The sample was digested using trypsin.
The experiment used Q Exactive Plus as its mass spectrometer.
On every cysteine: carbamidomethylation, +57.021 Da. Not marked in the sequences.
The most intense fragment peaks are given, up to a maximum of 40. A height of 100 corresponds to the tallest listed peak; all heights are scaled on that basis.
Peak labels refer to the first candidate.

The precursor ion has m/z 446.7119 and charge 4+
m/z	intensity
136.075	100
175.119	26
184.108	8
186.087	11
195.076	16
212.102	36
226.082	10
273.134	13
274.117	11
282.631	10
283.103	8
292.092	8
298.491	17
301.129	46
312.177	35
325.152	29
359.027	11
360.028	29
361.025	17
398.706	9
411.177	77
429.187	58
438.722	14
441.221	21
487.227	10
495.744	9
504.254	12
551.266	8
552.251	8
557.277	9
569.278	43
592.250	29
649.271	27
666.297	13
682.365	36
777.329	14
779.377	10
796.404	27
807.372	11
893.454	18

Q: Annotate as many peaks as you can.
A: imm(Y) = 136.075, y1 = 175.119, internal-NP-CO = 184.108, internal-GQ = 186.087, internal-NP = 212.102, a2 = 273.134, y7+++ = 298.491, b2 = 301.129, y2 = 312.177, y6++ = 398.706, b3-H2O = 411.177, b3 = 429.187, y7-NH3++ = 438.722, y3 = 441.221, y8-NH3++ = 495.744, y8++ = 504.254, y4-H2O = 551.266, y4-NH3 = 552.251, y4 = 569.278, b4 = 592.250, b5 = 649.271, y5 = 682.365, b6 = 777.329, y6-NH3 = 779.377, y6 = 796.404, y7 = 893.454

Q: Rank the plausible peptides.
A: {"HYQYGQNPNIQEHR": 0.99}

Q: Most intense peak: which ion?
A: The peak at m/z 136.075 is the ion imm(Y), which here means the immonium ion of tyrosine.

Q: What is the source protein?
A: Peptidase S1 domain-containing protein (NEZAVI_LOCUS10083, A0A9P0HG25), residues 84 to 97.